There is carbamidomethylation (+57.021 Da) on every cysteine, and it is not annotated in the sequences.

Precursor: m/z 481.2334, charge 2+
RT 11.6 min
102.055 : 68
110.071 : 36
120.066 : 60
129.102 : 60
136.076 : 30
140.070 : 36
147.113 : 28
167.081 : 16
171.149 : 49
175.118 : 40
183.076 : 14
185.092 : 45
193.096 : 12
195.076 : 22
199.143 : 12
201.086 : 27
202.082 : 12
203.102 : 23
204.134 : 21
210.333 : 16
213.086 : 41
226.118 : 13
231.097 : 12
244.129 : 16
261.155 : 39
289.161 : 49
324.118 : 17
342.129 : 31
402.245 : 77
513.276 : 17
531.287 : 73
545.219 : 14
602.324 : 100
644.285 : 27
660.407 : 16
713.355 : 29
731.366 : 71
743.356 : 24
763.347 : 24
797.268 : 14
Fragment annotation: a1 (102.055) | y1 (175.118) | int. EA-H2O (183.076) | int. EA (201.086) | a2 (203.102) | b2-H2O (213.086) | b2 (231.097) | y2 (289.161) | b3-H2O (342.129) | y3 (402.245) | y4-H2O (513.276) | y4 (531.287) | y5 (602.324) | y6-H2O (713.355) | y6 (731.366)
Top candidate: ETEAEINR
Chance of being right: 99%
Next best: none
Modified residues: none
Elemental formula: C38H64N12O17
Share of listed intensity explained: 51%
Bonds covered: 6 of 7
Source protein: Myosin-10-like (LOC116307794, A0A6P8J216)
Observed mass: 960.452 Da
Residues the ladder does not order: E1-T2

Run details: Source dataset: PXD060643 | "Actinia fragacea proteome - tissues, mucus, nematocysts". The analysed material came from Actinia fragacea. Experimental condition: extract: SDT buffer protein extract, trypsin digest. The proteins underwent trypsin digestion. MS/MS acquired on Q Exactive HF.